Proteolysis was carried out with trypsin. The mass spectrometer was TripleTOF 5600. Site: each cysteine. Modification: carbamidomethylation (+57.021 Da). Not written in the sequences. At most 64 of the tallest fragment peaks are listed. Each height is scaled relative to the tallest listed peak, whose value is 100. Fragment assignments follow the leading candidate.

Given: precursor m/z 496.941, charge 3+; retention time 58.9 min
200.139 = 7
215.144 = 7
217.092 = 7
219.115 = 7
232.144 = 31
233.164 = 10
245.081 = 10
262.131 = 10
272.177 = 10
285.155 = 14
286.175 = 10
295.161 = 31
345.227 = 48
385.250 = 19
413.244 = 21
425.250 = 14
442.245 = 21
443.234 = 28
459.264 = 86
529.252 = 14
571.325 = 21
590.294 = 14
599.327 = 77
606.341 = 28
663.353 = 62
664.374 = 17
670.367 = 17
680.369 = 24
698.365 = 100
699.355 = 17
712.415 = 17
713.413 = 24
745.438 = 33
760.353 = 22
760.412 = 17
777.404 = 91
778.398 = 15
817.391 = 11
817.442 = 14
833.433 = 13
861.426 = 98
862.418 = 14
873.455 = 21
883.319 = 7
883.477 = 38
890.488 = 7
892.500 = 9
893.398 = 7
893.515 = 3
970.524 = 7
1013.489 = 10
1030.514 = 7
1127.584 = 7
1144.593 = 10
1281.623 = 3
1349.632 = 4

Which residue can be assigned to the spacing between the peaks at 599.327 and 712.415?
The separation is 113.088, consistent with leucine or isoleucine (L/I) at residue mass 113.084.

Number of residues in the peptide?
Length: 13 residues.

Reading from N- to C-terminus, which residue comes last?
Arginine, i.e. R.

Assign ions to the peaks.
{"y2": 232.144, "y3": 345.227, "y4": 459.264, "y5": 606.341, "y6": 663.353, "y7": 777.404, "y8": 890.488, "b4": 413.244, "b5": 599.327, "b6": 712.415, "b8": 883.477, "b8++": 442.245, "b10": 1144.593, "y5-NH3++": 295.161, "y8-NH3": 873.455, "b10-NH3": 1127.584, "GQV internal": 285.155}

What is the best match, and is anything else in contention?
KGQVWINGFNLGR
Probability correct: 99%
Close rivals: none close